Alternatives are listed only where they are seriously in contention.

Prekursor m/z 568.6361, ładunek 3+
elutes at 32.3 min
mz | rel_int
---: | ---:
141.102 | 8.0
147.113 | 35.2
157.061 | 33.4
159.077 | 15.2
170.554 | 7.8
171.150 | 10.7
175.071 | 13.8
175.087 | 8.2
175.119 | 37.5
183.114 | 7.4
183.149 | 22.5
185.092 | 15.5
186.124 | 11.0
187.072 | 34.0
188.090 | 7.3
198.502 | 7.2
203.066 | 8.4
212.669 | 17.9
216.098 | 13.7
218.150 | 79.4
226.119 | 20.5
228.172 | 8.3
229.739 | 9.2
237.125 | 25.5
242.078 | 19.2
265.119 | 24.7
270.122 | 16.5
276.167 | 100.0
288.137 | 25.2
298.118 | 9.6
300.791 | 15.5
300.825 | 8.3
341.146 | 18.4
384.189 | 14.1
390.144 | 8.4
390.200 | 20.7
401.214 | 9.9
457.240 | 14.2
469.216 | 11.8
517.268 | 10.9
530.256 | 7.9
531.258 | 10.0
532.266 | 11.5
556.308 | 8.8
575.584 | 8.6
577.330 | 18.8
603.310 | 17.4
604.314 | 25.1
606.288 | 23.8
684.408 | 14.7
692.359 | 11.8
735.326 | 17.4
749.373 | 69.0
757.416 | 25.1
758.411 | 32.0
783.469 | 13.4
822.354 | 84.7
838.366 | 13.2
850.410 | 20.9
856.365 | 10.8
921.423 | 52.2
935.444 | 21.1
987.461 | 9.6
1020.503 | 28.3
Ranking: {"K[+57.0215]VVDGKVVSETNDTR": "60%", "[+57.0215]-KVVDGKVVSETNDTR": "10%"}
Explained peaks under the best match: y1 = 175.119, y2 = 276.167, b5 = 556.308, y11++ = 603.310, y5 = 606.288, b6 = 684.408, y6 = 735.326, b7 = 783.469, y7 = 822.354, y8 = 921.423, y9 = 1020.503

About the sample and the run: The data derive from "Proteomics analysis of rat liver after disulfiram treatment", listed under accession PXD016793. Organism of origin: Rattus norvegicus. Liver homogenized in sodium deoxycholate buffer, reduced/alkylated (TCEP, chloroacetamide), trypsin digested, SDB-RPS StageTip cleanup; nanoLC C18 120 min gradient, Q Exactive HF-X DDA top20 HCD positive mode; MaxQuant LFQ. Sample conditions: strain: Sprague-Dawley; material: liver; treatment: disulfiram; dose: 100 mg/kg body weight; medium: standard diet; time: 12 weeks. Digestion was done with trypsin. Fragmentation used: HCD.